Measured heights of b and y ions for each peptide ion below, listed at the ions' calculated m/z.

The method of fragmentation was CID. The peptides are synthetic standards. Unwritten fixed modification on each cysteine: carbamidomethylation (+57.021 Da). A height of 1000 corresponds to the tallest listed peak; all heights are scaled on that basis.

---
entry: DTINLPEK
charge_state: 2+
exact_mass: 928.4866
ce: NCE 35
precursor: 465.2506
peak_mz: [147.113, 217.082, 276.155, 330.166, 357.213, 373.208, 407.737, 444.209, 486.292, 557.293, 600.335, 654.346, 713.419, 783.388]
i: [44, 338, 29, 103, 162, 559, 103, 191, 323, 265, 1000, 29, 956, 88]
annotation: ["y(1)", "b(2)", "y(2)", "b(3)", "y(6)^2", "y(3)", "y(7)^2", "b(4)", "y(4)", "b(5)", "y(5)", "b(6)", "y(6)", "b(7)"]

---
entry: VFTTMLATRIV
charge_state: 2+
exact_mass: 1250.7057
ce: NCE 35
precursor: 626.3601
peak_mz: [231.170, 387.271, 488.319, 511.279, 559.356, 567.821, 576.826, 580.280, 672.440, 693.364, 764.401, 865.449, 1005.576, 1021.550, 1134.634]
i: [50, 40, 50, 710, 90, 1000, 30, 40, 40, 20, 20, 20, 20, 320, 30]
annotation: ["y(2)", "y(3)", "y(4)", "b(9)^2", "y(5)", "b(10)^2", "y(10)^2", "b(5)", "y(6)", "b(6)", "b(7)", "b(8)", "y(9)", "b(9)", "b(10)"]

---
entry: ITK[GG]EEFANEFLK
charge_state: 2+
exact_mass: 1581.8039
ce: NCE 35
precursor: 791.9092
peak_mz: [260.197, 407.265, 457.277, 536.308, 586.320, 650.351, 662.314, 684.843, 715.362, 718.856, 721.388, 735.367, 862.430, 868.456, 933.468, 997.499, 1047.510, 1126.542, 1176.553, 1323.622, 1368.679, 1436.706]
i: [20, 90, 110, 70, 90, 180, 10, 1000, 100, 10, 270, 640, 100, 360, 90, 400, 40, 500, 60, 60, 60, 90]
annotation: ["y(2)", "y(3)", "b(3)", "y(4)", "b(4)", "y(5)", "b(10)^2", "y(10)^2", "b(5)", "b(11)^2", "y(6)", "y(11)^2", "b(6)", "y(7)", "b(7)", "y(8)", "b(8)", "y(9)", "b(9)", "b(10)", "y(10)", "b(11)"]

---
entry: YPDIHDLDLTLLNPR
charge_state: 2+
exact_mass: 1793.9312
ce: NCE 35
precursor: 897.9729
peak_mz: [272.172, 376.150, 386.215, 485.219, 489.234, 499.299, 541.761, 612.383, 626.293, 653.859, 705.369, 710.401, 713.430, 741.320, 762.391, 767.915, 810.917, 816.441, 826.515, 854.404, 941.541, 969.431, 1054.625, 1082.515, 1169.652, 1183.563, 1296.647, 1306.711, 1409.731, 1419.795, 1523.774, 1534.822, 1620.827]
i: [86, 155, 224, 17, 86, 138, 52, 241, 241, 310, 69, 552, 396, 362, 34, 621, 86, 362, 914, 379, 500, 379, 707, 190, 931, 259, 86, 1000, 310, 172, 328, 155, 34]
annotation: ["y(2)", "b(3)", "y(3)", "b(8)^2", "b(4)", "y(4)", "b(9)^2", "y(5)", "b(5)", "y(11)^2", "b(12)^2", "y(12)^2", "y(6)", "b(6)", "b(13)^2", "y(13)^2", "b(14)^2", "y(14)^2", "y(7)", "b(7)", "y(8)", "b(8)", "y(9)", "b(9)", "y(10)", "b(10)", "b(11)", "y(11)", "b(12)", "y(12)", "b(13)", "y(13)", "b(14)"]

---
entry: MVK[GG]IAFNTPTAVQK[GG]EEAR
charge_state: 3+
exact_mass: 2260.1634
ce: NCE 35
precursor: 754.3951
peak_mz: [231.116, 246.156, 373.693, 375.199, 437.723, 473.254, 487.257, 504.241, 510.271, 522.775, 558.797, 573.299, 586.338, 609.321, 621.826, 644.840, 657.375, 672.349, 694.374, 729.371, 746.379, 802.905, 804.444, 838.424, 874.438, 879.472, 894.966, 918.487, 943.993, 973.506, 1008.515, 1016.035, 1019.534, 1044.033, 1044.543, 1065.569, 1145.591, 1217.635, 1242.644, 1288.672, 1343.691, 1387.740, 1515.799]
i: [28, 153, 42, 125, 111, 694, 167, 292, 56, 125, 69, 42, 458, 42, 1000, 83, 264, 819, 56, 222, 375, 417, 181, 902, 611, 97, 972, 111, 69, 305, 222, 431, 250, 28, 278, 56, 97, 42, 417, 56, 28, 56, 28]
annotation: ["b(2)", "y(2)", "y(5)^2", "y(3)", "y(6)^2", "b(3)", "y(7)^2", "y(4)", "b(8)^2", "y(8)^2", "b(9)^2", "y(9)^2", "b(4)", "b(10)^2", "y(10)^2", "b(11)^2", "b(5)", "y(11)^2", "b(12)^2", "y(12)^2", "y(5)", "y(13)^2", "b(6)", "y(14)^2", "y(6)", "b(14)^2", "y(15)^2", "b(7)", "b(15)^2", "y(7)", "b(16)^2", "y(16)^2", "b(8)", "b(17)^2", "y(8)", "y(17)^2", "y(9)", "b(10)", "y(10)", "b(11)", "y(11)", "b(12)", "b(13)"]